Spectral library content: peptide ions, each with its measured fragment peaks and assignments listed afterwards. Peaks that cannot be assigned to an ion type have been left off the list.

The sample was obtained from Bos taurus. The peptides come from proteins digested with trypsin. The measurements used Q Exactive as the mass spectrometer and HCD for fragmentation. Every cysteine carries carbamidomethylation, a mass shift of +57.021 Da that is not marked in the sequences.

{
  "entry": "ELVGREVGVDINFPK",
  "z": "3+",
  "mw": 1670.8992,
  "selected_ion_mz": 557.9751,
  "mzs": [147.113, 215.139, 243.135, 244.166, 272.125, 505.276, 537.306, 665.867, 666.362, 667.349, 715.394, 733.387, 754.400, 765.424, 822.448, 832.452, 889.480],
  "intensities": [70, 100, 48, 94, 21, 14, 15, 68, 88, 16, 82, 78, 76, 17, 76, 18, 33],
  "ion": ["y1", "a2", "b2", "y2", "int GVD", "y4", "b5-H2O", "y12++", "b6-H2O", "b6-NH3", "y13++", "y6", "b14-H2O++", "b7-H2O", "b8-H2O", "y7", "y8"]
}
Estimated confidence: 99%